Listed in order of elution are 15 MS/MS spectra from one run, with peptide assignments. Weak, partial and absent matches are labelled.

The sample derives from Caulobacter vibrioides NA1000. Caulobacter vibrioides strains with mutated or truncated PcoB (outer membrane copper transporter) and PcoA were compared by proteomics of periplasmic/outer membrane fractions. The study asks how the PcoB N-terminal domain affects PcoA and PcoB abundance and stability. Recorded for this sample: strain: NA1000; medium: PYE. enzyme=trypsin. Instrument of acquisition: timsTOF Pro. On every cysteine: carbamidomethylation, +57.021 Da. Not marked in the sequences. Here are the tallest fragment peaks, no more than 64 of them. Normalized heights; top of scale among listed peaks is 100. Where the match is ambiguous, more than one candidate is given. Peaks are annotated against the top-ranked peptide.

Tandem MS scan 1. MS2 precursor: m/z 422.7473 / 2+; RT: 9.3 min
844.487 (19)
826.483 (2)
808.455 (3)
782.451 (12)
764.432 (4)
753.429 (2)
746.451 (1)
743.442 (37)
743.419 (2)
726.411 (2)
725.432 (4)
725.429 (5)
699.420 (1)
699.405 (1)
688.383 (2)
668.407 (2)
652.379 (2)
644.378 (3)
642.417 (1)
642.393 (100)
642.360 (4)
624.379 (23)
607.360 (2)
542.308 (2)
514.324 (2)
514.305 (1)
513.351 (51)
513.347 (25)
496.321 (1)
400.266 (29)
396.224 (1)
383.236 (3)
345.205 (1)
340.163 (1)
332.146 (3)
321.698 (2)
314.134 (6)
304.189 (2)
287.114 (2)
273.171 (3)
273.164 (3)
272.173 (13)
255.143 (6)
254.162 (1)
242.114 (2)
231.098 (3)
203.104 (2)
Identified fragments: b2 = 203.10, internal TE = 231.10, y2-H2O = 254.16, y2-NH3 = 255.14, y2 = 272.17, b3-H2O = 314.13, y5 2+ = 321.70, b3 = 332.15, y3-NH3 = 383.24, y3 = 400.27, y4-NH3 = 496.32, y4 = 513.35, y5-H2O = 624.38, y5 = 642.39, y6-H2O = 725.43, y6-NH3 = 726.41, y6 = 743.44, precursor = 844.49
Match: TTELKPR
Probability: 0.99
Other contenders: nothing close

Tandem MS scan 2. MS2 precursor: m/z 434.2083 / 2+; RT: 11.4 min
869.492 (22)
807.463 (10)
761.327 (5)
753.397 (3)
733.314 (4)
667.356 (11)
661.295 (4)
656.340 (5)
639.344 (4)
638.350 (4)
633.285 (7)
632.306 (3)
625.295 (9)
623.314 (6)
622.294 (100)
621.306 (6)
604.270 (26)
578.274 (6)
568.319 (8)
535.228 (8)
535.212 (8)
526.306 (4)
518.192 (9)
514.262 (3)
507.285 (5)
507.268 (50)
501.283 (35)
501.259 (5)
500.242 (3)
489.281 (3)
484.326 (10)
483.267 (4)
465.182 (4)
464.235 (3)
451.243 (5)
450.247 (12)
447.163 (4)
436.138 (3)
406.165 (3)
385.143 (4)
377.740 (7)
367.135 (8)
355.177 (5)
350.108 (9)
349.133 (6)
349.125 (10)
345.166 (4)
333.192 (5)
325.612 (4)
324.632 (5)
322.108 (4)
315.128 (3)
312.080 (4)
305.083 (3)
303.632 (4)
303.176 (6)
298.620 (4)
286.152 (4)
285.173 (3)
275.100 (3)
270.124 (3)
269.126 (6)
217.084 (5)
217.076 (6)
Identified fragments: y2 = 333.19, b3-H2O = 349.13, b3-NH3 = 350.11, b3 = 367.14, b4-NH3 = 447.16, y4 = 501.28, b5-NH3 = 518.19, b5 = 535.23, y5-NH3 = 621.31, y5 = 638.35
Match: DNHPAWK
Probability: 0.75
Other contenders: nothing close

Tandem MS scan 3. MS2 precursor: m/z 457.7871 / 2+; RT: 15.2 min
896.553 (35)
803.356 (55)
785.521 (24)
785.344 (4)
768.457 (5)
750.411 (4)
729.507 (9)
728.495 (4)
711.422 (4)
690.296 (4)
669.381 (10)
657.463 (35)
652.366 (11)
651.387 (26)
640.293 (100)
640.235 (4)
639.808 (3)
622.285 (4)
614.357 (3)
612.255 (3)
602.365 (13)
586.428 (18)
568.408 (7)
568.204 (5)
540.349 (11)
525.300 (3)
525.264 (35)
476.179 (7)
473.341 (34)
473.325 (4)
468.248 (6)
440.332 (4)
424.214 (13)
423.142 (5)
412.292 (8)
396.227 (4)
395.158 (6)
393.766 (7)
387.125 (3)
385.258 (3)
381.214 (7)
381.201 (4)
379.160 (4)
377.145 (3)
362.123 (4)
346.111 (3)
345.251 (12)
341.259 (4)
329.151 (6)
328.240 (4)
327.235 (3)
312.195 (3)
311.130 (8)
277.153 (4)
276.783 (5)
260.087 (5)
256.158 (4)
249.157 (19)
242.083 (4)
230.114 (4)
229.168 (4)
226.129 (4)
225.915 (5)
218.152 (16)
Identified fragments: a3 = 230.11, b6-NH3 2+ = 277.15, b4-H2O = 311.13, y3-H2O = 327.24, b4 = 329.15, y3 = 345.25, internal AIKV = 412.29, b5-H2O = 424.21, y4 = 473.34, y5 = 586.43, b7-H2O = 651.39, b7-NH3 = 652.37, y6 = 657.46, b7 = 669.38, y7 = 728.50, b8 = 768.46, y8 = 785.52
Match: EGAAIKVVK
Probability: 0.99
Other contenders: nothing close
Likely also present: LYDGSYAK, charge 2, m/z 458.72; its peaks: y3 = 381.21, y5 = 525.26, y6 = 640.29, y7 = 803.36

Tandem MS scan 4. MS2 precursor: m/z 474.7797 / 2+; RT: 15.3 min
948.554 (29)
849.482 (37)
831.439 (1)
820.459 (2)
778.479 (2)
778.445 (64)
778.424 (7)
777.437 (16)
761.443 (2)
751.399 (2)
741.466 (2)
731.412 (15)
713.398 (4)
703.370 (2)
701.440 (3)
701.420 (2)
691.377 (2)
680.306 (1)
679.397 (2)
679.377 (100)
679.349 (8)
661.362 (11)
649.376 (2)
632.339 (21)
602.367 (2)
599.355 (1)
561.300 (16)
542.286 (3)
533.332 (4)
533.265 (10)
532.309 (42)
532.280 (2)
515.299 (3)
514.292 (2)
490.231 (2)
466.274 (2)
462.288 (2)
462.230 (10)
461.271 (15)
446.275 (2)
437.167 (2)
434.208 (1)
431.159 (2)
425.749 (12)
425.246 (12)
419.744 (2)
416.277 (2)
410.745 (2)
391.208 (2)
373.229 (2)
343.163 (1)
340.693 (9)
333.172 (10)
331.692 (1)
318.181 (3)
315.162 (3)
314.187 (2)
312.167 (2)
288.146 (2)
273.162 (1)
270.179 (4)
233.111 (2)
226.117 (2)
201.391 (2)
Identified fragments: b3 = 270.18, y3-H2O = 315.16, internal AVF = 318.18, y3 = 333.17, y8 2+ = 425.25, y8 2+ isotope = 425.75, internal VFAK = 446.28, y4 = 461.27, y5-H2O = 514.29, y5 = 532.31, b6-NH3 = 599.36, y6-H2O = 661.36, y6 = 679.38, b7-H2O = 713.40, b7 = 731.41, y7 = 778.45, y8 = 849.48, precursor = 948.55
Match: VAVFAKDAK
Probability: 0.99
Other contenders: nothing close

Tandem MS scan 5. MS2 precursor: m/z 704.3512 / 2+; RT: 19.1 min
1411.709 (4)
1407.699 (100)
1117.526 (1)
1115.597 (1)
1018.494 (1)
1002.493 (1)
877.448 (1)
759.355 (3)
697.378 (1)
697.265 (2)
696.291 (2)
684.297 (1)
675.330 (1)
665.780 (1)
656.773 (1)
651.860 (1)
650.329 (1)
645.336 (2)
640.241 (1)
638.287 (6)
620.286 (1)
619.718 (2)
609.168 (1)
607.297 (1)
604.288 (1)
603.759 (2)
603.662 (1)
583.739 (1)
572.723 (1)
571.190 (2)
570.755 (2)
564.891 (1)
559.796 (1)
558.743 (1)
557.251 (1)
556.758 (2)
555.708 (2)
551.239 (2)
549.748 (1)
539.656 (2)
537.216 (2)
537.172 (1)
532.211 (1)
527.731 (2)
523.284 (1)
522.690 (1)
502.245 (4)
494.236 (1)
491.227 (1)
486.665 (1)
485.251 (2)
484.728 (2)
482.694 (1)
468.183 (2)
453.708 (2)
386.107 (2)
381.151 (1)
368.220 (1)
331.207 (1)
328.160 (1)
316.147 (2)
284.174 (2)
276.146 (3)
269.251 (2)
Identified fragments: y3 = 331.21, b4 = 485.25, precursor = 1407.70
Match: NRVDVNTYDVGR
Probability: 0.60
Other contenders: nothing close

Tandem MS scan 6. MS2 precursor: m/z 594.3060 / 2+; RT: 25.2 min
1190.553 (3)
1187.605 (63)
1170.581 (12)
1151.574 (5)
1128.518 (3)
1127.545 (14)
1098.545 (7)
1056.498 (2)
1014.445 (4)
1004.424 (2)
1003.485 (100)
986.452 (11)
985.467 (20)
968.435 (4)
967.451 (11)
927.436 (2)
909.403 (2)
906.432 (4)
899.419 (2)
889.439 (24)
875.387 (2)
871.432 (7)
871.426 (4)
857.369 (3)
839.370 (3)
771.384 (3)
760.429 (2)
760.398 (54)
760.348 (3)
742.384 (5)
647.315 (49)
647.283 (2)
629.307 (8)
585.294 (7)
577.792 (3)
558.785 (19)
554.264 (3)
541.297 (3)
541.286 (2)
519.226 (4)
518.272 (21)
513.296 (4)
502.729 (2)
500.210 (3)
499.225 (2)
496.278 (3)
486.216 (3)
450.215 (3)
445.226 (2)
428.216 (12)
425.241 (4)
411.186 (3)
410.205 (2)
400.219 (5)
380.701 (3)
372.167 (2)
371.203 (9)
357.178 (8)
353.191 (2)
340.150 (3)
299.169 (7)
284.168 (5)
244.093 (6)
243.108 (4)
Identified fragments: internal NE = 244.09, y2 = 284.17, b3 = 299.17, y3-H2O = 353.19, internal LNE = 357.18, y3 = 371.20, internal FSH = 372.17, y6 2+ = 380.70, a4 = 400.22, b4-H2O = 410.21, b4-NH3 = 411.19, b4 = 428.22, y7 2+ = 445.23, internal NELE = 486.22, y4 = 518.27, b5 = 541.30, y9 2+ = 558.79, precursor-H2O 2+ = 585.29, y5-H2O = 629.31, y5 = 647.32, y6-H2O = 742.38, y6 = 760.40, y7-H2O = 871.43, y7 = 889.44, y8-H2O = 985.47, y8-NH3 = 986.45, y8 = 1003.49, y9-H2O = 1098.55, precursor = 1187.61
Match: ALNELEFSHK
Probability: 0.99
Other contenders: nothing close

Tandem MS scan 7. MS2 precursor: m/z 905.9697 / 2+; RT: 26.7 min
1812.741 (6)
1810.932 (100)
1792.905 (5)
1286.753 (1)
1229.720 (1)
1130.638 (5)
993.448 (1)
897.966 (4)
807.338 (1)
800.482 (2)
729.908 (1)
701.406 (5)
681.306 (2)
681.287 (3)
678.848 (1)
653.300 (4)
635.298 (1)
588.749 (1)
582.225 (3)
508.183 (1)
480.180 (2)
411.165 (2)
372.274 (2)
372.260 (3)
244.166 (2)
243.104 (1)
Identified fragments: y2 = 244.17, y3 = 372.26, b5 = 411.17, b6-NH3 = 508.18, b7 = 582.23, a8 = 653.30, b8 = 681.29, y6 = 701.41, y7 = 800.48, b10-H2O = 807.34, b12-H2O = 993.45, y11 = 1130.64, y12 = 1229.72, y13 = 1286.75, precursor = 1810.93
Match: [-17.0265]-QGGQGNGVGSSVVTEVKPK
Probability: 0.90
Other contenders: nothing close

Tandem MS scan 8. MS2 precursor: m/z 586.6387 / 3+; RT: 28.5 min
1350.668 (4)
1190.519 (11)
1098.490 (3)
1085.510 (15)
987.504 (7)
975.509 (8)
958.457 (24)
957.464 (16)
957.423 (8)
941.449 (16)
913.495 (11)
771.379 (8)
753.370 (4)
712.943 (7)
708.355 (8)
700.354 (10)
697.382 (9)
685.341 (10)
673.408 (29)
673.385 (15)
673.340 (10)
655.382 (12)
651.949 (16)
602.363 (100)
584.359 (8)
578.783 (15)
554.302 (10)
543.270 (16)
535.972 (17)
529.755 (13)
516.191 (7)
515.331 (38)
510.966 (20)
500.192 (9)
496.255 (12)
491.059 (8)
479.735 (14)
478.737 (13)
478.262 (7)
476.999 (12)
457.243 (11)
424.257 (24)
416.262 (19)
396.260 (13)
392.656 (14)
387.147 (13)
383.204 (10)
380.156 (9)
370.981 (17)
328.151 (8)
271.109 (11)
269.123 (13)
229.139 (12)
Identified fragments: y4 = 416.26, b4-H2O = 424.26, y9-NH3 2+ = 457.24, y5 = 515.33, b11 2+ = 578.78, y6-H2O = 584.36, y6 = 602.36, y7-H2O = 655.38, y7 = 673.41, b6 = 700.35, b7-H2O = 753.37, b7 = 771.38, b9 = 957.46, y10 = 987.50, b10 = 1085.51
Match: EKALEEAGEQASVALGR
Probability: 0.90
Other contenders: nothing close

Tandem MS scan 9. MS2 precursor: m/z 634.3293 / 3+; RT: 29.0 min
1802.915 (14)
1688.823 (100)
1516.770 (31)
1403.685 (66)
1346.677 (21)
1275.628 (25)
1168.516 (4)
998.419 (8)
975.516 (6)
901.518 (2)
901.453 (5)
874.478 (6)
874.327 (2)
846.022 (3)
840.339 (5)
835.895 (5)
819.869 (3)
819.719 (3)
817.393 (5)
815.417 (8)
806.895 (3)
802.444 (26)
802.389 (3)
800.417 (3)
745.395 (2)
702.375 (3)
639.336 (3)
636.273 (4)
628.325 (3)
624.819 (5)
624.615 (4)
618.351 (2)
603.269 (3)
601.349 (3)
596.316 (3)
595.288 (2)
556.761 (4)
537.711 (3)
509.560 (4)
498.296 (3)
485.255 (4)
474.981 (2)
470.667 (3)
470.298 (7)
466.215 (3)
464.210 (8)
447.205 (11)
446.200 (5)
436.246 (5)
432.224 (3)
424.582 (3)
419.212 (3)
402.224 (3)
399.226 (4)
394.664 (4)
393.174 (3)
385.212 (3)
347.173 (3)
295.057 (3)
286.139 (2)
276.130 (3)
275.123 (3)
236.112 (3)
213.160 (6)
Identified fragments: b2 = 213.16, internal LGD = 286.14, b4 = 385.21, internal LGDL = 399.23, a5 = 470.30, b5 = 498.30, precursor-H2O 3+ = 628.33, y6 = 745.40, y18 2+ = 901.45, y12 = 1275.63, y13 = 1346.68, y14 = 1403.69, y15 = 1516.77, y17 = 1688.82
Match: VLGDLGAGADTVSEGEVRR
Probability: 0.90
Other contenders: nothing close

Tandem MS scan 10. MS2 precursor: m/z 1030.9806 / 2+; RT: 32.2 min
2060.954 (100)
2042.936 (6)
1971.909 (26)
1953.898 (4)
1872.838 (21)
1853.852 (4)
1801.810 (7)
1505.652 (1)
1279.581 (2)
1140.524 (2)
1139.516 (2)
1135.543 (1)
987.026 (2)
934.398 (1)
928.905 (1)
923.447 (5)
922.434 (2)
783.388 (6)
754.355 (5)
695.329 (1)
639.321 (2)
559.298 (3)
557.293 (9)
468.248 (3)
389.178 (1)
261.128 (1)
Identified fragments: b4 = 389.18, internal PEAAV = 468.25, y6 = 557.29, b6 = 639.32, b7 = 754.36, y8 = 783.39, b9 = 922.43, y12 = 1139.52, y12 isotope = 1140.52, b18 = 1801.81, b19 = 1872.84, b20-H2O = 1953.90, b20 = 1971.91, precursor = 2060.95
Match: GPYALHDPAPDGSPEPEAAVA
Probability: 0.90
Other contenders: nothing close

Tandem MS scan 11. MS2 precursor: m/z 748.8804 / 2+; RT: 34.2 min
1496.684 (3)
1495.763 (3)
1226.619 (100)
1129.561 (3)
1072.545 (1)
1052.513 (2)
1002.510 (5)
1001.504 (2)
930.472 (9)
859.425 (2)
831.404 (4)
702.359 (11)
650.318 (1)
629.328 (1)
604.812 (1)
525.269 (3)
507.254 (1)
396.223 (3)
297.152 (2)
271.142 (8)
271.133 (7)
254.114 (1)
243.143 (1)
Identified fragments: a3 = 243.14, b3-NH3 = 254.11, b3 = 271.14, internal PGAAV = 396.22, internal PGAAVE = 525.27, y12-H2O 2+ = 604.81, y6 = 702.36, y7 = 831.40, y8 = 930.47, y9 = 1001.50, y10 = 1072.55, y11 = 1129.56, y12 = 1226.62
Match: NGVPGAAVEPALMDR
Probability: 0.99
Other contenders: nothing close

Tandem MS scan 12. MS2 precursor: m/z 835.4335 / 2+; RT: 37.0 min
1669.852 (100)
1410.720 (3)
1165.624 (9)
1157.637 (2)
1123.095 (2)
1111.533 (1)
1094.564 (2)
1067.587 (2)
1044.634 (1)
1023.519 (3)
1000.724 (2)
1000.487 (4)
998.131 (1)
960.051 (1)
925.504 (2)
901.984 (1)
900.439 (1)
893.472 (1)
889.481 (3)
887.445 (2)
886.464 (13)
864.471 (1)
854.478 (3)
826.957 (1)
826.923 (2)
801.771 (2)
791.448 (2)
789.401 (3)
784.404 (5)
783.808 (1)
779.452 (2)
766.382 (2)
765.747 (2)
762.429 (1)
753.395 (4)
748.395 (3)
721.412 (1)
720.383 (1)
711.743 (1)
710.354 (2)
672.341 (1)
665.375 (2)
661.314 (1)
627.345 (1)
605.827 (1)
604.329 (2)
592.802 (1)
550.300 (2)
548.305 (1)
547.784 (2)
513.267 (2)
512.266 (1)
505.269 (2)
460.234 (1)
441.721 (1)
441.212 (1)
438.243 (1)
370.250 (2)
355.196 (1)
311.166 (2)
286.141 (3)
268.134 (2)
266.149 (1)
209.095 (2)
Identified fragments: y3-NH3 = 370.25, y9 2+ = 512.27, y10 2+ = 547.78, y11 2+ = 604.33, y14-NH3 2+ = 753.40, b7-H2O = 766.38, b7 = 784.40, y7 = 789.40, precursor-NH3 2+ = 826.92, y8 = 886.46, y9 = 1023.52, y10 = 1094.56, precursor = 1669.85
Match: FLSDLAHPEASDLVR
Probability: 0.90
Other contenders: nothing close

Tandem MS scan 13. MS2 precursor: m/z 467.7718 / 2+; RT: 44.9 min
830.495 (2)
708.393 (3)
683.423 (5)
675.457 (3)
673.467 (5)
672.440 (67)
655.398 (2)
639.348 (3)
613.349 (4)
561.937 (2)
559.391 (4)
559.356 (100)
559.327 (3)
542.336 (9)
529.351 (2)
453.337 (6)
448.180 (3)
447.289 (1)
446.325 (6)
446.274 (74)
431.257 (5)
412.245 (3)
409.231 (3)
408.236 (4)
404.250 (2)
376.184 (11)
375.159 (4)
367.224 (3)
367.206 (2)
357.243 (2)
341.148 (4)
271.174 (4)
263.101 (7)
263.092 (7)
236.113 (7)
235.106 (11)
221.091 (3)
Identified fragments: a2 = 235.11, b2 = 263.10, y2-NH3 = 271.17, b3 = 376.18, y4 = 446.27, y5-NH3 = 542.34, y5 = 559.36, y6 = 672.44
Match: DFLISALR
Probability: 0.90
Other contenders: nothing close

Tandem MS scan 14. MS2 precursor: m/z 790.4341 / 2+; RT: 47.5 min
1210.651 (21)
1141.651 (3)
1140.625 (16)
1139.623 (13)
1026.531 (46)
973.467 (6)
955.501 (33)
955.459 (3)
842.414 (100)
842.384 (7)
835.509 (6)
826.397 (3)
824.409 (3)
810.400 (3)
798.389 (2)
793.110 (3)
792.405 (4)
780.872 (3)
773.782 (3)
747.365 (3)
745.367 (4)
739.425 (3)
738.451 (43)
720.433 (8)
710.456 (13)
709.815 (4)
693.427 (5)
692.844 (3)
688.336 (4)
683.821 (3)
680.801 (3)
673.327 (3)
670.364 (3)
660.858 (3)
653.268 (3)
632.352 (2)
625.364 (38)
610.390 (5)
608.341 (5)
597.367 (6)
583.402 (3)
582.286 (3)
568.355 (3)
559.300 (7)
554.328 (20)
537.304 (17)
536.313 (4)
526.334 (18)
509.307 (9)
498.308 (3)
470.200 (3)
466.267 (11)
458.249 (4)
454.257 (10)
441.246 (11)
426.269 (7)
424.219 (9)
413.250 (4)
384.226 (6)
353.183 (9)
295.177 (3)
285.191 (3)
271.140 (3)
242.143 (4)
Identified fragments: internal AQA = 271.14, b4-NH3 = 353.18, internal LAQA = 384.23, a5 = 413.25, b5-NH3 = 424.22, b5 = 441.25, y3 = 458.25, a6 = 526.33, b6-H2O = 536.31, b6-NH3 = 537.30, b6 = 554.33, y4 = 559.30, a7 = 597.37, b7-NH3 = 608.34, b7 = 625.36, y12-H2O 2+ = 660.86, y5 = 688.34, a8 = 710.46, b8-H2O = 720.43, b8 = 738.45, y6 = 745.37, y7-H2O = 824.41, b9 = 835.51, y7 = 842.41, y8 = 955.50, y9 = 1026.53, y10 = 1139.62, y10 isotope = 1140.63, y11 = 1210.65
Match: GLAQALALPGETPWR
Probability: 0.99
Other contenders: nothing close

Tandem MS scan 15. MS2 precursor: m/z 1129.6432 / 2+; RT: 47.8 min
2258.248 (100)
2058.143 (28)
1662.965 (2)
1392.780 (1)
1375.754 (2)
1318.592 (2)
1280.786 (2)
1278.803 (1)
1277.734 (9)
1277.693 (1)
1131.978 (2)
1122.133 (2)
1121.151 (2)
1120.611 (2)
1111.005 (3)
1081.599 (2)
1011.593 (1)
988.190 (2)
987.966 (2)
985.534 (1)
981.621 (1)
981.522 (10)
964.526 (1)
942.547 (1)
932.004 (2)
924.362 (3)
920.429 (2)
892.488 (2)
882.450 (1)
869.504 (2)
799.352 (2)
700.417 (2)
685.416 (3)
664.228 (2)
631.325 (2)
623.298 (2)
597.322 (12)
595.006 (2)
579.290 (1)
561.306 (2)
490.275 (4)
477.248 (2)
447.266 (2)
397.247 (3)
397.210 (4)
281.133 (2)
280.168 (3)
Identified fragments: b3-H2O = 280.17, internal PVEA = 397.21, b4 = 397.25, y4 = 490.28, b6 = 597.32, y6 = 700.42, b9 = 882.45, b10 = 981.52, y11 = 1081.60, precursor-H2O 2+ = 1120.61, y13 = 1277.73, y21 = 2058.14, precursor = 2258.25
Match: VTPVEAPTSVPVAAAPAPLPAFR
Probability: 0.90
Other contenders: nothing close